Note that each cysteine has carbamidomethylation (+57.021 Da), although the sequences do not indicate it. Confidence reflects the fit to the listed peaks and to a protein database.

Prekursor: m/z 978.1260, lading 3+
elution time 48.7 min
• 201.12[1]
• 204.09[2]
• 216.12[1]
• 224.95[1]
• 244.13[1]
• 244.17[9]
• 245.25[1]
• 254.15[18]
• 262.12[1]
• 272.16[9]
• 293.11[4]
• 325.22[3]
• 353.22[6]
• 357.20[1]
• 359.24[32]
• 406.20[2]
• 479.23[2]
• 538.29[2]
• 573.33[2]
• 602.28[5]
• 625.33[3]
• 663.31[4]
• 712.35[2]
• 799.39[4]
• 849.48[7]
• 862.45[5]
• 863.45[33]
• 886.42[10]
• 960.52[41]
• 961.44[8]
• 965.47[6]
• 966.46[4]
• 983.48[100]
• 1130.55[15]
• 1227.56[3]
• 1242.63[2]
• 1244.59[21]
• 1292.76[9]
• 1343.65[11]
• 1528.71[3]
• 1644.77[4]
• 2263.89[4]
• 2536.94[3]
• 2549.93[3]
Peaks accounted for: [(538.29, "y(4)"), (625.33, "y(5) +S"), (712.35, "y(6) +S"), (799.39, "y(7) +S"), (886.42, "y(8) +S"), (983.48, "y(9) +P"), (1130.55, "y(10) +F"), (1244.59, "y(11) +N"), (1343.65, "y(12) +V"), (272.16, "b(3) +LAS"), (965.47, "y(9)-H2O"), (966.46, "y(9)-NH3"), (1227.56, "y(11)-NH3"), (254.15, "b(3)-H2O"), (353.22, "b(4)-H2O"), (244.17, "a(3)"), (244.13, "int. SVG"), (262.12, "int. FN")]
Proposed peptides: {"LASVGQM(ox)TSFNHDGQVNFPSSSSSYIR": 0.90}
Formula: C125H190N36O44S
Calculated mass: 2931.3457 Da
Explained intensity: 55%
Backbone bonds with an ion: 10 of 26
From protein: Proteolipid protein (A0A3Q0KHN5)
Taxon: Schistosoma mansoni
Residues the ladder does not order: L1-S3, V4-Q15, S24-R27

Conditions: Taxonomy: Schistosoma mansoni. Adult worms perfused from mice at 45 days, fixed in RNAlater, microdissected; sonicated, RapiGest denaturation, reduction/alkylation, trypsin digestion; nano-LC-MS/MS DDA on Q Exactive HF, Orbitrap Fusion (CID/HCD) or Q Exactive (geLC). The sample: material: esophageal fragment; time: adult, 45 days after mouse infection. The sample was digested using trypsin.